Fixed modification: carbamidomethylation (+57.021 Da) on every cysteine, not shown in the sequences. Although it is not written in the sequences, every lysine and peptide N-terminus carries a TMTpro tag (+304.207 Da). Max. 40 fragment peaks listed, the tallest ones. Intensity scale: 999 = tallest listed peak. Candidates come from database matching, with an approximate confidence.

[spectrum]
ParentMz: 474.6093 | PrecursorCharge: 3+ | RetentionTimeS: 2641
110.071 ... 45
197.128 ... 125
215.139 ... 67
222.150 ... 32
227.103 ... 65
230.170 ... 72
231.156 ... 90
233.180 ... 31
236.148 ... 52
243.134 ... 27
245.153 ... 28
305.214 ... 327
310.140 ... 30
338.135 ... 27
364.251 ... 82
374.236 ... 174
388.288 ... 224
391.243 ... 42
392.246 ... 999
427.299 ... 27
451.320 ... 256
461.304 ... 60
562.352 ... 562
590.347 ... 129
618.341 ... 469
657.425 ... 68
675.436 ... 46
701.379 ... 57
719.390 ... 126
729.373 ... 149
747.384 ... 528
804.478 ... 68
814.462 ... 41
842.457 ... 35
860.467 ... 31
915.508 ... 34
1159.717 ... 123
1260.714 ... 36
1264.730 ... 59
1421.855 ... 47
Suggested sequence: SPEELE(-18.01)K
Reliability: likely
Alternative assignments: SPEEIE(-18.01)K [unlikely]
The sequence fits with Ile and with Leu.
Measured neutral mass: 1420.806 Da
Assigned peaks (top candidate): 451.32: y(1), 562.35: y(2), 675.44: y(3), 804.48: y(4), 392.25: b(1), 618.34: b(3), 747.38: b(4), 860.47: b(5), 657.43: y(3)-18, 915.51: y(5)-18, 729.37: b(4)-18, 842.46: b(5)-18, 364.25: a(1), 461.30: a(2), 590.35: a(3), 719.39: a(4), 215.14: int EL-28, 227.10: int PE, 243.13: int EL, 305.21: tag ion

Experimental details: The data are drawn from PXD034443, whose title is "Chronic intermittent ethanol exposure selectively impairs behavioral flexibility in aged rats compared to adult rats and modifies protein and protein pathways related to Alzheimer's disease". organism=Rattus norvegicus. Sample details: material: hippocampus; time: young adult (8 weeks old at start); tmt mix: ethanol gavage and water gavage rats; fraction: 15. Digestion enzyme: trypsin. Data were collected on Q Exactive HF.